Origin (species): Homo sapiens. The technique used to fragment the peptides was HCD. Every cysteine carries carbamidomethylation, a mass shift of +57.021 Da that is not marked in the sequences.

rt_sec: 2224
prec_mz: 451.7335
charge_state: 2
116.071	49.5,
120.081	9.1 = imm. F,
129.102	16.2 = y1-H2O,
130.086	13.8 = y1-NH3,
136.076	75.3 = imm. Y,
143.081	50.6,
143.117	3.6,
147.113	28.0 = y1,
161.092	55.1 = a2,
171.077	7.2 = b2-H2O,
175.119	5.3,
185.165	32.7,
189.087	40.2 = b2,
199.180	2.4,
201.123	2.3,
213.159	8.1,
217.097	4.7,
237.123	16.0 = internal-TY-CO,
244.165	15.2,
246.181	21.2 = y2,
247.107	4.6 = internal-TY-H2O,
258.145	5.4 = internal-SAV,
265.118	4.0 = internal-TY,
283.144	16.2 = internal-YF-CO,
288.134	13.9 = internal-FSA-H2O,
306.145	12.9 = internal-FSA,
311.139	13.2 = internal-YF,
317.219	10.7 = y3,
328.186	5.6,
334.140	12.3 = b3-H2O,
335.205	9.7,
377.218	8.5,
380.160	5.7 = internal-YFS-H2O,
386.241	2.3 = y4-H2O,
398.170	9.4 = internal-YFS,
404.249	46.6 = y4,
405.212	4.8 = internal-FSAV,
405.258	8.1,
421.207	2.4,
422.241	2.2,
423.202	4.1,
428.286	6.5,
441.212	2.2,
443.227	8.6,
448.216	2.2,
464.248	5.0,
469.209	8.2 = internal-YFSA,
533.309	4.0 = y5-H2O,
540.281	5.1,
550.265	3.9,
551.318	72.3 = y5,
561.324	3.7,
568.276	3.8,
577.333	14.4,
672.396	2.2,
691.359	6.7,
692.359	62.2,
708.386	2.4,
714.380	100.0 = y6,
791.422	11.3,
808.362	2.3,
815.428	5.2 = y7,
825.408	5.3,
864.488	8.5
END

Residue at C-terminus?
Lysine (K)

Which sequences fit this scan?
STYFSAVK
Assignment confidence: near certain

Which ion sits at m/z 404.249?
m/z 404.249, ion y4, the last 4 residues (SAVK), charge 1+.

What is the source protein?
Glycerol kinase 2 (GK2, Q14410), residues 146 to 153 (other genes whose proteins hold it: 2).